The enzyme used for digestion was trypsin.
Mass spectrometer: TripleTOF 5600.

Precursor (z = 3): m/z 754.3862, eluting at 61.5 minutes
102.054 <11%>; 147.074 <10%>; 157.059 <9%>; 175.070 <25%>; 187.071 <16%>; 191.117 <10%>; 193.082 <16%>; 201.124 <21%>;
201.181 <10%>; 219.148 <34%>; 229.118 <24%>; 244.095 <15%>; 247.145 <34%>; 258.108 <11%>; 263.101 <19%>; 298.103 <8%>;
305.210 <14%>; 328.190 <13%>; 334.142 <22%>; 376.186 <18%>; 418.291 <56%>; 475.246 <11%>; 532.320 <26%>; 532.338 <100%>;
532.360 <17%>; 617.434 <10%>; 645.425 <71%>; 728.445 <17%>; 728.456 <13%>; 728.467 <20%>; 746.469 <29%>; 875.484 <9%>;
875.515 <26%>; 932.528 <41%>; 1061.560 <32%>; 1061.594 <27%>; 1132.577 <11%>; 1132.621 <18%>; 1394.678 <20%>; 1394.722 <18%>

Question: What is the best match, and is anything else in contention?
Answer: [iTRAQ8plex]-LNLTEGEAFDIVFVESSS
Confidence in the match: 99%

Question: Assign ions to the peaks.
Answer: b2 at 532.338, b3 at 645.425, b1 at 418.291, b6 at 932.528, VF-CO internal at 219.148, VF internal at 247.145, b4 at 746.469, b7 at 1061.594, b5 at 875.515, y2-H2O at 175.070, DI internal at 229.118, AFD internal at 334.142, DI-CO internal at 201.124, FD internal at 263.101, FDI internal at 376.186, b10 at 1394.722, b8 at 1132.621, y2 at 193.082, EG internal at 187.071, intact tag at 305.210, b4-H2O at 728.456, DIV internal at 328.190, GEA internal at 258.108, imm E at 102.054, a3 at 617.434

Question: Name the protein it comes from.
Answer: Uncharacterized protein (Ahy_B05g074262, A0A444YYD4), residues 178 to 195.

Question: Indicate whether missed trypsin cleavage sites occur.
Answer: None present.

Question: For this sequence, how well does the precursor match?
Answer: Calculation gives m/z 754.3879, hence an error of -2.2 ppm.

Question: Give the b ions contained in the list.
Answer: b1, b2, b3, b4, b5, b6, b7, b8 and b10.